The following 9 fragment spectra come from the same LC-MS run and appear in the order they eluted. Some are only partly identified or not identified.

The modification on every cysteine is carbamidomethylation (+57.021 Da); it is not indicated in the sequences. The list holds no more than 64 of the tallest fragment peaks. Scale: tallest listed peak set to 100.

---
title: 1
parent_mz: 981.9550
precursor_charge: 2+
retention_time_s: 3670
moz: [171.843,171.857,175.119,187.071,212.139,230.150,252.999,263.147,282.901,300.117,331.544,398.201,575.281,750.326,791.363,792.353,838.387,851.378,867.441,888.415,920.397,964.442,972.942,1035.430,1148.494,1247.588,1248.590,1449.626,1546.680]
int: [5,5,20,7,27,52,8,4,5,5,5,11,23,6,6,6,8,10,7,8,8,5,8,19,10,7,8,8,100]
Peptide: GETKPSDVIDETDEAAER as its M+1 isotope, firm
Monoisotopic mass: 1960.8862 Da
Assigned peaks: 175.119 [y_1]; 187.071 [b_2]; 212.139 [internal TK-H2O]; 230.150 [internal TK]; 300.117 [internal PSD]; 398.201 [b_4-H2O]; 575.281 [y_5]; 750.326 [b_14-NH3(2+)]; 791.363 [y_7]; 888.415 [y_16(2+)]; 920.397 [y_8]; 972.942 [precursor-NH3(2+)]; 1035.430 [y_9]; 1148.494 [y_10]; 1247.588 [y_11]; 1248.590 [y_11 13C]; 1449.626 [y_13]; 1546.680 [y_14]

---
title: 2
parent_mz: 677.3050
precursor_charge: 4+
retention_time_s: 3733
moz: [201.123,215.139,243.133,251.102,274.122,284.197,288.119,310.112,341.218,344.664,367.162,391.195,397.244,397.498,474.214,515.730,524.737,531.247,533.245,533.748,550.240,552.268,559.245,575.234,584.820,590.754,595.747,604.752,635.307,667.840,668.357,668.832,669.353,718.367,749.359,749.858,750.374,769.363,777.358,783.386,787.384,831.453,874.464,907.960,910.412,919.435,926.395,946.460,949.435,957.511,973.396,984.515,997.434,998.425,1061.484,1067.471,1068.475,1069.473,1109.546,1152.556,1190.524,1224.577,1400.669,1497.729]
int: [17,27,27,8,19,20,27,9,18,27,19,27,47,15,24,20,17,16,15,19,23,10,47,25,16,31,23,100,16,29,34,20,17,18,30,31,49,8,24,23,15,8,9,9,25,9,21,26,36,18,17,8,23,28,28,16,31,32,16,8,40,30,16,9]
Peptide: HGDQHLVCTCPPLEDYDYEKTK as its M+1 isotope, firm
Monoisotopic mass: 2704.1898 Da
Assigned peaks: 288.119 [b_5(2+)]; 310.112 [b_3]; 344.664 [b_6(2+)]; 474.214 [b_8(2+)]; 515.730 [b_9-H2O(2+)]; 524.737 [b_9(2+)]; 531.247 [y_8(2+)]; 552.268 [internal PPLED]; 575.234 [b_5]; 595.747 [b_10-H2O(2+)]; 604.752 [b_10(2+)]; 668.357 [y_5]; 749.359 [y_12(2+)]; 749.858 [y_12(2+) 13C]; 769.363 [b_7-H2O]; 783.386 [y_6]; 787.384 [b_7]; 946.460 [y_7]; 1061.484 [y_8]; 1190.524 [y_9]; 1400.669 [y_11]; 1497.729 [y_12]

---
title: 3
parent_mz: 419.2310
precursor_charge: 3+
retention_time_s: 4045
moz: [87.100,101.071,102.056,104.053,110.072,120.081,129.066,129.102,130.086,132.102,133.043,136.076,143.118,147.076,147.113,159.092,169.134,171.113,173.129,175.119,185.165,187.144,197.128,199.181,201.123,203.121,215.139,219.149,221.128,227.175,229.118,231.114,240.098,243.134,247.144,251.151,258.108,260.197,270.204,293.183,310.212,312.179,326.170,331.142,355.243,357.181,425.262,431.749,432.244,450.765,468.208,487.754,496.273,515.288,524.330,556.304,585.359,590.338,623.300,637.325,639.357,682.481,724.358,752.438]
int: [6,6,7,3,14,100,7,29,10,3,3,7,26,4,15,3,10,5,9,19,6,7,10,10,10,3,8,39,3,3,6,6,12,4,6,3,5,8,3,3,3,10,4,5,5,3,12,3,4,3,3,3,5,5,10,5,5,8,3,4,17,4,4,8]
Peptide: FVEQIDVIHR, firm
Monoisotopic mass: 1254.6721 Da; Precursor mass error: -0.7 ppm
Assigned peaks: 101.071 [Q immonium]; 102.056 [E immonium]; 110.072 [H immonium]; 120.081 [F immonium]; 175.119 [y_1]; 201.123 [internal VE-CO]; 219.149 [a_2]; 229.118 [internal VE]; 240.098 [internal EQ-H2O]; 247.144 [b_2]; 251.151 [internal IH]; 258.108 [internal EQ]; 312.179 [y_2]; 425.262 [y_3]; 431.749 [y_7-H2O(2+)]; 432.244 [y_7-NH3(2+)]; 496.273 [y_8-H2O(2+)]; 524.330 [y_4]; 639.357 [y_5]; 752.438 [y_6]

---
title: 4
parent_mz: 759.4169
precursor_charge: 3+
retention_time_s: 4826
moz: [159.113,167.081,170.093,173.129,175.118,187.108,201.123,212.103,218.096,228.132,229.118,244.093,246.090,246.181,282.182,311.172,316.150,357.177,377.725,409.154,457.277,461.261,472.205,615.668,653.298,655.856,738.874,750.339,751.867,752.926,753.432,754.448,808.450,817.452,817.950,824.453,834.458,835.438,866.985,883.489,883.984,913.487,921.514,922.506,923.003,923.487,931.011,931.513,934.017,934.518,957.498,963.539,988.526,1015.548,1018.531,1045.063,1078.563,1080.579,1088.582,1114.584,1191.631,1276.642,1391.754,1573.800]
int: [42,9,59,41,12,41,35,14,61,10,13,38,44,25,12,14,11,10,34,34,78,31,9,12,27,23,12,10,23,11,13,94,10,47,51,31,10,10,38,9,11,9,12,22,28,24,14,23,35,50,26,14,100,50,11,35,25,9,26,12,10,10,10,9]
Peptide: VSIDQVELSIIDKEHSHVVK as its M+1 isotope, firm
Monoisotopic mass: 2274.2220 Da
Assigned peaks: 159.113 [a_2]; 173.129 [y_3(2+)]; 187.108 [b_2]; 246.181 [y_2]; 282.182 [b_3-H2O]; 316.150 [internal SID]; 357.177 [internal IDQ]; 472.205 [internal DQVE]; 752.926 [y_13(2+)]; 753.432 [y_13(2+) 13C]; 808.450 [y_14-H2O(2+)]; 817.452 [y_14(2+)]; 817.950 [y_14(2+) 13C]; 835.438 [y_7]; 866.985 [y_15(2+)]; 922.506 [y_16-NH3(2+)]; 923.003 [y_16-NH3(2+) 13C]; 931.011 [y_16(2+)]; 931.513 [y_16(2+) 13C]; 957.498 [b_17-NH3(2+)]; 963.539 [y_8]; 988.526 [y_17(2+)]; 1015.548 [b_18(2+)]; 1045.063 [y_18(2+)]; 1078.563 [y_9]; 1088.582 [y_19(2+)]; 1191.631 [y_10]; 1391.754 [y_12]

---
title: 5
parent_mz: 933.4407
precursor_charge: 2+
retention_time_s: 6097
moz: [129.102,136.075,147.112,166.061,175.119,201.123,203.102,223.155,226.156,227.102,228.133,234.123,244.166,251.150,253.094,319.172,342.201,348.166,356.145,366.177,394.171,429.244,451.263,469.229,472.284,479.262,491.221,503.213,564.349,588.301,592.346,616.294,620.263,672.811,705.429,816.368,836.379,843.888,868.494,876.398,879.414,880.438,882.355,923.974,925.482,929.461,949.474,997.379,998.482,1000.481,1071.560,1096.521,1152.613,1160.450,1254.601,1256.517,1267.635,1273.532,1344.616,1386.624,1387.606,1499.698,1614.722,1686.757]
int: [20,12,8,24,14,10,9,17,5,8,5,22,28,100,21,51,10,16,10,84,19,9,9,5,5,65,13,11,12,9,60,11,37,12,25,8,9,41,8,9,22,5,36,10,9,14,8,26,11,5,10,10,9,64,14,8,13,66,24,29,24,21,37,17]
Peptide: LGFYMGTFITDSDDRK, fair
Assigned peaks: 129.102 [y_1-H2O]; 136.075 [Y immonium]; 147.112 [y_1]; 836.379 [y_7]; 949.474 [y_8]; 1096.521 [y_9]; 1254.601 [y_11]

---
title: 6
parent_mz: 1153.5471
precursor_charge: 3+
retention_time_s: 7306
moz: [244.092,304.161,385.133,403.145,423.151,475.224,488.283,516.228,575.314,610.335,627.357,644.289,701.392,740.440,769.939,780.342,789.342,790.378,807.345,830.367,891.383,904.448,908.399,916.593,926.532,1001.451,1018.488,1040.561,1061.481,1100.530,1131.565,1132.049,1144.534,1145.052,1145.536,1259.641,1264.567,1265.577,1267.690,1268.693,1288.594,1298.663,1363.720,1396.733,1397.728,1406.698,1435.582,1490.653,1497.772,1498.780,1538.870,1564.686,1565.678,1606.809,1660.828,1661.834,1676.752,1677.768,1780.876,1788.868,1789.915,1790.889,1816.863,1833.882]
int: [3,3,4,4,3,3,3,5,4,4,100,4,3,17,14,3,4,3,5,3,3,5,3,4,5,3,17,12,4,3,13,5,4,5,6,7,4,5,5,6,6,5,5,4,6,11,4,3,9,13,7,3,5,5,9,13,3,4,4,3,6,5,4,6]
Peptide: EGNAREEFQNLSDSVSSSIFQINNNTSALER as its M+2 isotope, good
Monoisotopic mass: 3455.6189 Da
Assigned peaks: 304.161 [y_2]; 488.283 [y_4]; 575.314 [y_5]; 780.342 [b_14-H2O(2+)]; 789.342 [b_14(2+)]; 830.367 [b_15-NH3(2+)]; 904.448 [y_8]; 1001.451 [y_9-NH3]; 1018.488 [y_9]; 1131.565 [y_10]; 1259.641 [y_11]; 1288.594 [b_11]; 1406.698 [y_12]; 1490.653 [b_13]; 1606.809 [y_14]; 1676.752 [b_15]; 1677.768 [b_15 13C]; 1780.876 [y_16]

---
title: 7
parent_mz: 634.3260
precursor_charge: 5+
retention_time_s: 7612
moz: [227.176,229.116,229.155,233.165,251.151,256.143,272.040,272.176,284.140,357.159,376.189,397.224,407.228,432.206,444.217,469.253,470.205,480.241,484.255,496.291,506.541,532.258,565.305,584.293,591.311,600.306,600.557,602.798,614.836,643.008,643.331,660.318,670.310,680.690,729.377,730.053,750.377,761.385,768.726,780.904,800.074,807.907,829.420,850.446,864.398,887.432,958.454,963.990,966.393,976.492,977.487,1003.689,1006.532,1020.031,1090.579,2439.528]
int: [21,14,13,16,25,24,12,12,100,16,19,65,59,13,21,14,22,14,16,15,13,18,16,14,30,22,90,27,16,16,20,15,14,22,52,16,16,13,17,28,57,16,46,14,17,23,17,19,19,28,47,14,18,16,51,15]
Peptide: DAPWIVSPDFIDIHKIDFVAHDDIPYK as its M+1 isotope, good
Monoisotopic mass: 3165.5811 Da
Assigned peaks: 376.189 [internal DFI]; 397.224 [internal PWI]; 407.228 [y_3]; 444.217 [y_7(2+)]; 470.205 [b_4]; 496.291 [internal PWIV]; 602.798 [y_10(2+)]; 660.318 [y_11(2+)]; 729.377 [y_18(3+)]; 750.377 [y_6]; 780.904 [y_13(2+)]; 800.074 [y_20(3+)]; 887.432 [y_7]; 958.454 [y_8]; 1020.031 [y_17(2+)]

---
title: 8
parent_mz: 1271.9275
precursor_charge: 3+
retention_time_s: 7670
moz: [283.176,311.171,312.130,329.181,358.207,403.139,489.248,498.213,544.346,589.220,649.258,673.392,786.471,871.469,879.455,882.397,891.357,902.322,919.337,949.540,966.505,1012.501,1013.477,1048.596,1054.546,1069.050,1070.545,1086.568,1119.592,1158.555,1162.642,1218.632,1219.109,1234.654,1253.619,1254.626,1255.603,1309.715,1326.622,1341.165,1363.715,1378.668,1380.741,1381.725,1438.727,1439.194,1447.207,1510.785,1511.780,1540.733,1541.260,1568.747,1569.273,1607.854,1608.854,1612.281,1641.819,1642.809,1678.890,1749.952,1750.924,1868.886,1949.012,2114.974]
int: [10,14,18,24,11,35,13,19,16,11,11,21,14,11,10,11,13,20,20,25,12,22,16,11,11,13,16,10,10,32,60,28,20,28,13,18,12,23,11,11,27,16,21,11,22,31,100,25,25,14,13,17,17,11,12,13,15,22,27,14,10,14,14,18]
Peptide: NQCWSGWPDNTNDESSLAAANLAFPVHNLIMNPK as its M+2 isotope, good
Monoisotopic mass: 3810.7519 Da
Assigned peaks: 358.207 [y_3]; 403.139 [b_3]; 489.248 [y_4]; 589.220 [b_4]; 891.357 [a_7]; 902.322 [b_7-NH3]; 919.337 [b_7]; 966.505 [y_8]; 1162.642 [y_10]; 1309.715 [y_11]; 1341.165 [y_25(2+)]; 1363.715 [y_12-NH3]; 1380.741 [y_12]; 1447.207 [y_27(2+)]; 1568.747 [y_29(2+)]; 1607.854 [y_14]; 1608.854 [y_14 13C]; 1612.281 [y_30(2+)]; 1678.890 [y_15]; 1749.952 [y_16]

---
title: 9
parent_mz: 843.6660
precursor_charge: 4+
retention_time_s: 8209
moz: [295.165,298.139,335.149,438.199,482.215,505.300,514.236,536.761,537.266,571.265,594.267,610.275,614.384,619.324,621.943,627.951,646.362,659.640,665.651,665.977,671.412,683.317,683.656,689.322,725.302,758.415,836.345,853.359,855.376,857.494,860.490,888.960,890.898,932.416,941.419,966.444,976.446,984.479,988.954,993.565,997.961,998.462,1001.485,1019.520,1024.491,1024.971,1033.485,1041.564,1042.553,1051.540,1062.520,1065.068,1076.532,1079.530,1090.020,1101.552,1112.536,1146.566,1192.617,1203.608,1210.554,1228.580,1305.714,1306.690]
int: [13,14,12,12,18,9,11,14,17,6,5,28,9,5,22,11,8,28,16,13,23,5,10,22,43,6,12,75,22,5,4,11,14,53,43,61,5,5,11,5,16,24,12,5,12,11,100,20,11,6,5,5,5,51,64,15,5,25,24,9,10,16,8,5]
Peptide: ARNDELKHWEEDADATLALIILQDQFCR as its M+1 isotope, firm
Monoisotopic mass: 3369.6412 Da
Assigned peaks: 335.149 [y_2]; 482.215 [y_3]; 594.267 [b_15(3+)]; 610.275 [y_4]; 627.951 [b_16(3+)]; 665.651 [b_17(3+)]; 689.322 [b_18(3+)]; 725.302 [y_5]; 853.359 [y_6]; 855.376 [b_14(2+)]; 888.960 [y_15(2+)]; 890.898 [b_15(2+)]; 932.416 [b_16-H2O(2+)]; 941.419 [b_16(2+)]; 966.444 [y_7]; 988.954 [b_17-H2O(2+)]; 997.961 [b_17(2+)]; 998.462 [b_17(2+) 13C]; 1024.971 [b_18-NH3(2+)]; 1033.485 [b_18(2+)]; 1079.530 [y_8]; 1090.020 [b_19(2+)]; 1146.566 [b_20(2+)]; 1192.617 [y_9]

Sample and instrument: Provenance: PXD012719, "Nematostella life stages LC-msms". The sample was obtained from Nematostella vectensis. Peptides were generated by digestion with trypsin. Fragment spectra were generated by HCD and measured on Q Exactive.